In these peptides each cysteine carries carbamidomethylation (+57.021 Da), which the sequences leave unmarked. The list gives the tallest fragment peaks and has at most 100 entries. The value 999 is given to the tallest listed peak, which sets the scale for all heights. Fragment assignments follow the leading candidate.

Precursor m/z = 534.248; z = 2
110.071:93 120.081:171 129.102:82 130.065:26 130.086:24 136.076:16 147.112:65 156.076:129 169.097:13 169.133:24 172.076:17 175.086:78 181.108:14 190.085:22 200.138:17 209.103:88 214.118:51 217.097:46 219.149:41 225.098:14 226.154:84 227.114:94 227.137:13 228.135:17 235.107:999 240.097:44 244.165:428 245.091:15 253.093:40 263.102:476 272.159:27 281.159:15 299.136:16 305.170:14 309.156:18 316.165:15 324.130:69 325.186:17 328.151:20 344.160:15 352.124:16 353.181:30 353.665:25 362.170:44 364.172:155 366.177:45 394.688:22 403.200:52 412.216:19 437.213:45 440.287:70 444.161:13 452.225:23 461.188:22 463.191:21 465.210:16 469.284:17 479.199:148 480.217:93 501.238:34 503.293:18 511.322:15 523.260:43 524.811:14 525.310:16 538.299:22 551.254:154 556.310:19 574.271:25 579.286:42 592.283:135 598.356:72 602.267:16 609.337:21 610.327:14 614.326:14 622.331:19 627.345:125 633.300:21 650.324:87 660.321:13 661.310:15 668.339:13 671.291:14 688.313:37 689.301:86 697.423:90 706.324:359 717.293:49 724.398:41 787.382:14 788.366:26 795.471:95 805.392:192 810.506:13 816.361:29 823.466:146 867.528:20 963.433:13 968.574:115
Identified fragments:
  110.071 H immonium
  120.081 F immonium
  156.076 y(1)
  200.138 internal-NL-CO
  209.103 y(2)-H2O
  214.118 internal-VN
  225.098 internal-DH-CO
  227.114 y(2)
  228.135 internal-NL
  235.107 a(2)
  245.091 b(2)-H2O
  253.093 internal-DH
  263.102 b(2)
  324.130 internal-DHA
  344.160 b(3)-H2O
  353.665 y(6)²⁺
  362.170 b(3)
  364.172 y(3)
  366.177 internal-LDH
  394.688 y(7)-NH3²⁺
  403.200 y(7)²⁺
  437.213 internal-LDHA
  461.188 y(4)-H2O
  479.199 y(4)
  480.217 internal-NLDH
  574.271 y(5)-H2O
  592.283 y(5)
  688.313 y(6)-H2O
  689.301 y(6)-NH3
  706.324 y(6)
  787.382 y(7)-H2O
  788.366 y(7)-NH3
  805.392 y(7)
Peptide: DFVNLDHAH - 99%
Modified residues: none; Elemental formula: C47H66N14O15; Theoretical neutral mass: 1066.4832 Da; Explained intensity: 57%; Protein's organism: Homo sapiens; Observed mass: 1066.481 Da; Order taken from the database: D1-F2

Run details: The sample was obtained from Homo sapiens. These are HCD spectra.